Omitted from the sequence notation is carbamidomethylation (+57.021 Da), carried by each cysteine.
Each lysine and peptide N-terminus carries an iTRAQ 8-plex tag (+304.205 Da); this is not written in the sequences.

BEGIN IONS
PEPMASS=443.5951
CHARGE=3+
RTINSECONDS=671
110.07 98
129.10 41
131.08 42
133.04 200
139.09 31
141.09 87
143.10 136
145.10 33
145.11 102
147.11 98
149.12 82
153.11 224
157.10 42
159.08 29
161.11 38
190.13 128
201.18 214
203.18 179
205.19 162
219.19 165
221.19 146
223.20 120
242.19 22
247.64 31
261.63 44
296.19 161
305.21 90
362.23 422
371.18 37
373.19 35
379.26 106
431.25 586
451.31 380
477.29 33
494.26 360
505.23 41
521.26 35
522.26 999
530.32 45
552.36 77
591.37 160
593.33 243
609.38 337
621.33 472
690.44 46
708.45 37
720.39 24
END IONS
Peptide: GCVVGTK
Match confidence: 90%
Alternative assignments: none
PTMs: only the fixed ones | Calculated monoisotopic mass: 1327.7743 Da | Error: -8.2 ppm | Explained intensity: 57% | Bonds covered: 6 of 6 | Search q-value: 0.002 | Order taken from the database: none
Ion assignments: {"b2": 522.26, "b3": 621.33, "b1": 362.23, "y1": 451.31, "a2": 494.26, "y3": 609.38, "a3": 593.33, "C(cam) immonium": 133.04, "y3-18^2": 296.19, "y3-18": 591.37, "intact tag": 305.21, "y2": 552.36, "y4-18": 690.44, "int. VG": 157.10, "int. VG-28": 129.10, "y4": 708.45, "b4": 720.39}

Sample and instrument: Proteolysis: trypsin. The instrument was Q Exactive.